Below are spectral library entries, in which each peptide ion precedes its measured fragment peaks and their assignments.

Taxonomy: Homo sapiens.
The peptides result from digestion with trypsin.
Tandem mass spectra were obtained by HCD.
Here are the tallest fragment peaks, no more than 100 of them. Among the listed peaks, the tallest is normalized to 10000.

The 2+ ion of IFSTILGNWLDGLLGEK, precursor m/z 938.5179
102.0556 ... 527 Imm-E
110.0717 ... 3284
120.0808 ... 6411 Imm-F
129.1023 ... 2773 y1-H2O+
130.0860 ... 817 y1-NH3+
136.0757 ... 1895
147.1127 ... 2347 y1+
159.0917 ... 1552 Imm-W
160.6439 ... 529
171.1127 ... 679 int LG
171.1487 ... 536
175.1190 ... 2646
183.1488 ... 829
185.1647 ... 455
187.1441 ... 1495 int TI-CO
197.1300 ... 572 int TI-H2O
199.1445 ... 1418
199.1797 ... 845 int IL-CO
214.1177 ... 434
215.1381 ... 2179 int TI
227.1753 ... 2095 int IL
228.1340 ... 1431
229.1176 ... 621 int LD
233.1648 ... 6079 a2+
240.1352 ... 530
246.1809 ... 429
258.1450 ... 704 y2-H2O+
261.1592 ... 5879 b2+
262.1539 ... 544
281.0705 ... 1852
284.1598 ... 2805 int STI-H2O
286.1409 ... 626 int LDG
288.2013 ... 524
300.1333 ... 851
302.1732 ... 558 int STI
310.2123 ... 664
313.1869 ... 3572
318.1443 ... 1779
330.1802 ... 1503 b3-H2O+
333.1765 ... 4417 y3+
348.1903 ... 1405 b3+
355.1991 ... 430
374.2430 ... 733
394.1521 ... 855
397.2439 ... 891
399.2279 ... 601
413.2166 ... 3572
415.2542 ... 591 int STIL
421.2422 ... 472 a4+
431.2286 ... 4734 b4-H2O+
446.2611 ... 2795 y4+
449.2386 ... 854 b4+
465.1876 ... 1287
516.3165 ... 582
526.3037 ... 663
534.3279 ... 760 a5+
544.3131 ... 1914 b5-H2O+
556.3121 ... 580
562.3191 ... 681 b5+
616.3665 ... 6230 y6+
664.3423 ... 588
699.3566 ... 455
706.3860 ... 529
718.3734 ... 446
719.3896 ... 462
731.3861 ... 3469 y7+
739.3505 ... 542
757.3691 ... 487
762.3951 ... 532
771.3573 ... 539
777.6448 ... 450
779.3716 ... 684
810.3859 ... 517
819.9535 ... 900
820.1072 ... 1082
824.4253 ... 518
844.4720 ... 1986 y8+
853.4270 ... 585
869.4473 ... 611
877.4411 ... 514
878.4306 ... 2106
881.4435 ... 860
932.4654 ... 584
980.5109 ... 609
991.4937 ... 574
1010.4499 ... 562
1011.5009 ... 519
1024.4961 ... 607
1030.5598 ... 2671 y9+
1123.5409 ... 581
1127.5511 ... 569
1144.5830 ... 2158 y10+
1185.5994 ... 491
1194.5981 ... 735
1201.6240 ... 10000 y11+
1203.6100 ... 1644
1314.7052 ... 4927 y12+
1450.6863 ... 2379
1451.7157 ... 1849
1616.8040 ... 490
P(correct): 99%

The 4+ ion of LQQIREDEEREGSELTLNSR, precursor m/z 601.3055
101.0715 ... 217 Imm-Q
102.0555 ... 358 Imm-E
103.0219 ... 472
127.0506 ... 189
129.1028 ... 205
131.1182 ... 1975
133.0433 ... 810
134.9937 ... 421
136.0759 ... 208
157.1088 ... 165 y1-H2O+
160.0430 ... 198
175.1194 ... 545 y1+
176.0200 ... 220
178.0535 ... 2260
180.0495 ... 379
187.1446 ... 500 int LT-CO
190.0644 ... 176
203.0201 ... 419
205.0356 ... 489
208.0970 ... 233
210.0256 ... 1321
212.0415 ... 597
215.1396 ... 202 int LT
218.0598 ... 1753
225.1235 ... 898 b2-NH3+
242.1502 ... 1780 b2+
261.1025 ... 191
262.1512 ... 224 y2+
272.0701 ... 189
289.0965 ... 3525
295.6670 ... 474 y5++
306.1224 ... 678
343.1882 ... 442
376.1942 ... 2405 y3+
398.0594 ... 389
400.0550 ... 156
400.1294 ... 413
417.1550 ... 1354
418.0649 ... 173
448.6831 ... 379
455.1721 ... 165
489.2785 ... 2206 y4+
524.5873 ... 181
548.1971 ... 444
552.0905 ... 169
552.2610 ... 906
557.9337 ... 207
564.2753 ... 175
568.5306 ... 191
568.7808 ... 372
569.0325 ... 606
573.2791 ... 822
583.2634 ... 472
584.2145 ... 162
590.3263 ... 3246 y5+
592.3063 ... 407
592.5469 ... 237
592.7289 ... 1125
593.2205 ... 1115
596.8010 ... 220 p-H2O++++
597.0522 ... 994 p-NH3++++
597.3013 ... 1248 p-NH3++++ iso1
631.3290 ... 167 y11++
632.9780 ... 203
638.6441 ... 350 b16+++
640.6417 ... 533 y16+++
655.2702 ... 3636
678.3360 ... 1354 y17+++
678.6707 ... 1890 y17+++ iso1
685.8451 ... 595
695.8516 ... 693 y12++
703.4108 ... 755 y6+
715.0192 ... 902
715.3513 ... 1681
720.8226 ... 181
721.0220 ... 10000 y18+++
729.8292 ... 488
752.0289 ... 400
752.3625 ... 784
753.0270 ... 482
757.7047 ... 1192
758.0334 ... 3465
758.4147 ... 156
760.3710 ... 877 y13++
763.7081 ... 5162 y19+++
786.3104 ... 4407
833.3796 ... 219
836.9012 ... 488
841.8881 ... 335 b14-NH3++
850.3993 ... 4510 b14++
882.4048 ... 176 y15++
892.9428 ... 336
897.3433 ... 748
906.9408 ... 1645 b15++
914.3699 ... 2815
935.4531 ... 209
948.4604 ... 640 b16-H2O++
957.4649 ... 654 b16++
985.4067 ... 1180
1042.4290 ... 670
P(correct): 99%